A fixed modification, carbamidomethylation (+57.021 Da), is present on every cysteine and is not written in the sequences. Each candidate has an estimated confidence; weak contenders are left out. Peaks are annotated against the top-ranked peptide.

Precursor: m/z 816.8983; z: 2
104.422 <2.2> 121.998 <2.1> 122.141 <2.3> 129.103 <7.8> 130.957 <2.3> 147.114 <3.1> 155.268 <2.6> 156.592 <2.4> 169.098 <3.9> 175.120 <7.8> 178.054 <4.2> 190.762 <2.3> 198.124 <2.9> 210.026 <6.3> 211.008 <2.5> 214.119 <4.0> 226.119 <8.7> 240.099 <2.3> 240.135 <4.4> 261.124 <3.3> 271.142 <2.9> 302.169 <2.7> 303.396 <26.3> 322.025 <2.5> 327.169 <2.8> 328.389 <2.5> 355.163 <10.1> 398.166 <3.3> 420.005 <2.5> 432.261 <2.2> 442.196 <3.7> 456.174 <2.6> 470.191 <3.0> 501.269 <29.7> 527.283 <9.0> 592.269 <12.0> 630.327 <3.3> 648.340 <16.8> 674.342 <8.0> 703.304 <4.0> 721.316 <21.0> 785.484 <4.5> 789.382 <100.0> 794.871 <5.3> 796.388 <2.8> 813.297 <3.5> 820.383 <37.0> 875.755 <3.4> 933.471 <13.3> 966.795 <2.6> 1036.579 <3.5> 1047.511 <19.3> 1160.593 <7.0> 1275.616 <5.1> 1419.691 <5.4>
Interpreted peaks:
175.120	y1+ +R
592.269	y6+
721.316	y7+ +E
820.383	y8+ +V
933.471	y9+ +I
1047.511	y10+ +N
1160.593	y11+ +L
1275.616	y12+ +D
1419.691	y14+ +GS
214.119	b2+ +VN
271.142	b3+ +G
703.304	y7-H2O+
456.174	b5-NH3+
796.388	b8-NH3+
Candidate: VNGSDLNIVESGSGER
Chance of being right: 0.99
Calculated mass: 1631.7751 Da
Error: +4.3 ppm
Matched intensity: 31%
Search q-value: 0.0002
Measured neutral mass: 1631.782 Da
Order not fixed by the main ion series: V1-N2, S11-E15

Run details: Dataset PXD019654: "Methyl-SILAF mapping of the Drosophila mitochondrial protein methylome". Species: Drosophila melanogaster. The digest was prepared with trypsin. The spectra were recorded with HCD fragmentation.